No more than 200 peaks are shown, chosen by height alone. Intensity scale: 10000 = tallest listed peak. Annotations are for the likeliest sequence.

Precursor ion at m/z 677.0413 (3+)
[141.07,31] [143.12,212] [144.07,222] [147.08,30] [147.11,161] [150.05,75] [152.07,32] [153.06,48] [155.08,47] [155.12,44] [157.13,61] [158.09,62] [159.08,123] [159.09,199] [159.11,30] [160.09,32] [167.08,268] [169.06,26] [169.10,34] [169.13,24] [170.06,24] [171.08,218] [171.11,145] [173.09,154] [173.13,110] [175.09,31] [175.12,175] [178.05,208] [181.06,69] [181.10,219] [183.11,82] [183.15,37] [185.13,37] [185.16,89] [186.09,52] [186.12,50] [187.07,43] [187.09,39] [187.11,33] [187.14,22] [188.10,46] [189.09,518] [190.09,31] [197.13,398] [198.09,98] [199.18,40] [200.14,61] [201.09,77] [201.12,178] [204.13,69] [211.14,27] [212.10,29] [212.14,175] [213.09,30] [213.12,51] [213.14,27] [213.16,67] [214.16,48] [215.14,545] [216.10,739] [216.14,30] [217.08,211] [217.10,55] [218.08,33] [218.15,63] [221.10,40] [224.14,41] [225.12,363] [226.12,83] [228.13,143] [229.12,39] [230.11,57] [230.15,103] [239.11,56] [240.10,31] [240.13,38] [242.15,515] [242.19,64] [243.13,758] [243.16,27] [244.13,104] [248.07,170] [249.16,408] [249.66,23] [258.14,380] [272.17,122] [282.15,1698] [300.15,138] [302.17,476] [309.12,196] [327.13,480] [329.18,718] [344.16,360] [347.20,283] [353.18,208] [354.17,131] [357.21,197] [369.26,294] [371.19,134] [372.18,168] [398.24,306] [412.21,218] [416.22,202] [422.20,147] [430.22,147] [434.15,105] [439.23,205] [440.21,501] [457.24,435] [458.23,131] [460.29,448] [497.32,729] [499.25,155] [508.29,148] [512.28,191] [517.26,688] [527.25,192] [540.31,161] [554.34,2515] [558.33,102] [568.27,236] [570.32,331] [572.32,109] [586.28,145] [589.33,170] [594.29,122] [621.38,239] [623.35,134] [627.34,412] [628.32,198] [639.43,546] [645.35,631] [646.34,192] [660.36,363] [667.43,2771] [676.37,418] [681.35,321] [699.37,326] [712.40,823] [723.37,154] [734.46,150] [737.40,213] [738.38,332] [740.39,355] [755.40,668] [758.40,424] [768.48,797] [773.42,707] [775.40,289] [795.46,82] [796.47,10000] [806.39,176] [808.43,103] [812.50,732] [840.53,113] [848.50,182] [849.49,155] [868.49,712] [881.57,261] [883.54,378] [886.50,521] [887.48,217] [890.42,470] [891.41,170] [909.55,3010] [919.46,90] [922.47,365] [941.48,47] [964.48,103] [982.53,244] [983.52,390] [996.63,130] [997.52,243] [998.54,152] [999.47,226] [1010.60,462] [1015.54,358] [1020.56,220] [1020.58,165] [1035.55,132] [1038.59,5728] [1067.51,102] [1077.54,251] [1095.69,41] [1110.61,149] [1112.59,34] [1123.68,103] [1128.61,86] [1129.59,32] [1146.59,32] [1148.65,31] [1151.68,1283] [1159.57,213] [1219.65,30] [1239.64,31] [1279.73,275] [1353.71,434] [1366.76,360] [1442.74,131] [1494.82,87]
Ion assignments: y1 = 147.11, y15++ = 887.48, b3 = 369.26, b4 = 497.32, b4++ = 249.16, b5 = 554.34, b6 = 667.43, b7 = 796.47, b8 = 909.55, b9 = 1038.59, b10 = 1151.68, b11 = 1279.73, b12 = 1366.76, b13 = 1494.82, b9-H2O = 1020.58, a6 = 639.43, a9 = 1010.60, a10 = 1123.68, int. GL-CO = 143.12, int. QG-CO = 158.09, int. GL = 171.11, int. LS-CO = 173.13, int. LS-H2O = 183.11, int. VL-CO = 185.16, int. QG = 186.09, int. QS-CO = 188.10, int. QS-H2O = 198.09, int. LS = 201.12, int. VL = 213.16, int. LQ-CO = 214.16, int. LE-CO = 215.14, int. QS = 216.10, int. LE-H2O = 225.12, int. LQ = 242.15, int. LE = 243.13, int. GLE-H2O = 282.15, int. GLE = 300.15, int. LQS = 329.18, int. QSQ = 344.16, int. ELQ-H2O = 353.18, int. EIE-H2O = 354.17, int. ELQ = 371.19, int. EIE = 372.18, int. SQLS = 416.22, int. LQSQ = 457.24, int. LE-CO M+1 = 216.14, int. QS M+1 = 217.10, b4++ M+1 = 249.66
Proposed sequence: RVLQGLEIELQSQLSM[+57.0215]K (0.70)
Measured neutral mass: 2028.102 Da

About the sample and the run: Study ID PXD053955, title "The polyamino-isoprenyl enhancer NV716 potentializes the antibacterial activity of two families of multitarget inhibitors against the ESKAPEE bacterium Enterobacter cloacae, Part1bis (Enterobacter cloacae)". Source species: Enterobacter cloacae. The sample: strain: ATCC 23355; material: cell lysate; extract: streptavidin enrichment of click-labelled proteins. The peptides result from digestion with trypsin. Data were collected on Q Exactive Plus. Note that fragments of known charge are reported as if singly charged.